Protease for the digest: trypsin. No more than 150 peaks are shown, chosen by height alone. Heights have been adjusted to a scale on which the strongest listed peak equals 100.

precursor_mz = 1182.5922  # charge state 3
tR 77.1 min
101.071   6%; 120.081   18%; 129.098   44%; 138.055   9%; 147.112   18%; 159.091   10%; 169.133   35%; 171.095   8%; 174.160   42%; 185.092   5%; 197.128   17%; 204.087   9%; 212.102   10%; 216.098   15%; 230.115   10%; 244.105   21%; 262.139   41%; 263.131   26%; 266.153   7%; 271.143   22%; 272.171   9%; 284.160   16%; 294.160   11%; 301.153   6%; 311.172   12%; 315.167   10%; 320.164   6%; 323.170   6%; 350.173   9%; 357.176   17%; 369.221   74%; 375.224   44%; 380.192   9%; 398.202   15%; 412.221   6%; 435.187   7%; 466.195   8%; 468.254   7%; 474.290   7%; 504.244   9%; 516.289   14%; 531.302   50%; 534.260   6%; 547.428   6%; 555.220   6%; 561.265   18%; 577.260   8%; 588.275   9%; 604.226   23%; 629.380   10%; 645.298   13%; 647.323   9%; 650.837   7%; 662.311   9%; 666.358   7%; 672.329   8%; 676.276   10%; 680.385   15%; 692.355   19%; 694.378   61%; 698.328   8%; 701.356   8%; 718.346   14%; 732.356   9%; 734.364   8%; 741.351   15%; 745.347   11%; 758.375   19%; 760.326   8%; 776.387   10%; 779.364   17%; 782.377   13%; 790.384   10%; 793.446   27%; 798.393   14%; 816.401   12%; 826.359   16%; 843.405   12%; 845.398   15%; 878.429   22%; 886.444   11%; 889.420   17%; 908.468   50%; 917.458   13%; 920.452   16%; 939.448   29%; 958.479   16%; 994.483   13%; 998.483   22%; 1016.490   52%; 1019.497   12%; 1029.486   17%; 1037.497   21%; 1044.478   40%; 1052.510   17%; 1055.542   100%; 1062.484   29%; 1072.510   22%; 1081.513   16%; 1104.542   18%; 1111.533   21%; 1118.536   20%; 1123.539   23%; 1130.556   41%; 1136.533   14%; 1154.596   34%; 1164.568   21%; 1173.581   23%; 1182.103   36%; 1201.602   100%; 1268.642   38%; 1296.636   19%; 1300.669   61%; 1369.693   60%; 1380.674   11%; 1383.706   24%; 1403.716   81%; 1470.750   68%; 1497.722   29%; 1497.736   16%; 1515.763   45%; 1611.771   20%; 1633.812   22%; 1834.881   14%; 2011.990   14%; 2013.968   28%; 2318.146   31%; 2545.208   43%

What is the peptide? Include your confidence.
ENLFFTHQLAVTNPVSNYTTNVFDVYGVIDK
Certainty: 98%

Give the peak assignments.
147.112: y1 +K | 262.139: y2 +D | 375.224: y3 +I | 474.290: y4 +V | 531.302: y5 +G | 694.378: y6 +Y | 793.446: y7 +V | 908.468: y8 +D | 1055.542: y9 +F | 1154.596: y10 +V | 1268.642: y11 +N | 1369.693: y12 +T | 1470.750: y13 +T | 1633.812: y14 +Y | 1834.881: y16 +SN | 1123.539: y20 2+ | 357.176: b3 +ENL | 504.244: b4 +F | 889.420: b7 +FTH | 1130.556: b9 +QL | 1201.602: b10 +A | 1300.669: b11 +V | 650.837: b11 2+ | 701.356: b12 2+ +T | 1515.763: b13 +N | 758.375: b13 2+ | 958.479: y17-H2O 2+ | 2013.968: y18-NH3 | 1164.568: y21-NH3 2+ | 734.364: b6-H2O | 1383.706: b12-H2O | 692.355: b12-H2O 2+ | 1497.736: b13-H2O | 798.393: b14-NH3 2+ | 1029.486: b18-H2O 2+ | 216.098: a2 | 169.133: int. PV-CO | 197.128: int. PV | 212.102: int. NP | 284.160: int. PVS | 311.172: int. NPV | 315.167: int. VTN | 398.202: int. NPVS | 412.221: int. VTNP | 435.187: int. DVYG | 466.195: int. SNYT | 561.265: int. PVSNY | 662.311: int. PVSNYT | 101.071: immonium Q | 120.081: immonium F